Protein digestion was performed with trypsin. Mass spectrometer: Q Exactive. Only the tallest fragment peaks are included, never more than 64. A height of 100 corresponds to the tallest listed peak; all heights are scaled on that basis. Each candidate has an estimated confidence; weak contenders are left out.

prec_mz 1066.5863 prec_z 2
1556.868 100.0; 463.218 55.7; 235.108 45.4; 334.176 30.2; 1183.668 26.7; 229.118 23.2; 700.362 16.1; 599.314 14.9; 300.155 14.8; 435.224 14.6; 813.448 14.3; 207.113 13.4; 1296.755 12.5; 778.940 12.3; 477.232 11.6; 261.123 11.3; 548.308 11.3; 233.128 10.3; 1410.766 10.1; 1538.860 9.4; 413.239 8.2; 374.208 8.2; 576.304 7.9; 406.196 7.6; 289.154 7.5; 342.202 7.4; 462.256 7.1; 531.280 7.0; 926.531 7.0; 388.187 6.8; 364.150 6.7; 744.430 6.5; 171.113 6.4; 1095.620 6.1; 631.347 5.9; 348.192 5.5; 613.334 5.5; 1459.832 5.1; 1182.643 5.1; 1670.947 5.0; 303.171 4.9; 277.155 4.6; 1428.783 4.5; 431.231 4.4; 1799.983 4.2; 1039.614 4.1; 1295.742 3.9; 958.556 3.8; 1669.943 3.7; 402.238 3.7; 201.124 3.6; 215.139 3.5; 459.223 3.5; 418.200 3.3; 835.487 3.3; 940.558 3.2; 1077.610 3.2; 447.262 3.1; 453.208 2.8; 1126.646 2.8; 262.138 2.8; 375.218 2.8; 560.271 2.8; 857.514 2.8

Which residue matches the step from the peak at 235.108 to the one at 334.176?
Subtraction gives 99.068, which matches the residue mass of valine (V) (99.068).

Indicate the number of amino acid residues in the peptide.
Length: 19 residues.

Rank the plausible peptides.
1. YAVEIPYLGSLILTHSLDK (confidence 99%)

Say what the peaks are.
int(AV) at 171.113; int(SL) at 201.124; a2 at 207.113; int(LT) at 215.139; int(VE) at 229.118; int(PY-CO) at 233.128; b2 at 235.108; int(PY) at 261.123; y2 at 262.138; int(YL) at 277.155; int(AVE) at 300.155; b3 at 334.176; int(VEI) at 342.202; int(IPY) at 374.208; int(AVEI) at 413.239; int(PYLG) at 431.231; a4 at 435.224; int(HSLD) at 453.208; y4 at 462.256; b4 at 463.218; a5 at 548.308; b5 at 576.304; y5 at 599.314; int(PYLGSL) at 631.347; y6 at 700.362; y14++ at 778.940; y7 at 813.448; y15++ at 835.487; y8 at 926.531; y9 at 1039.614; y10 at 1126.646; y11 at 1183.668; y12 at 1296.755; y14-H2O at 1538.860; y14 at 1556.868; y15 at 1669.943; y15 13C at 1670.947

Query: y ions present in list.
y2, y4, y5, y6, y7, y8, y9, y10, y11, y12, y14 and y15.

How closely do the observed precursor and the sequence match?
Theory gives m/z 1066.5855; the error is then +0.7 ppm.

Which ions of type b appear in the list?
b2, b3, b4 and b5.

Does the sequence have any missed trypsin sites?
No missed cleavages.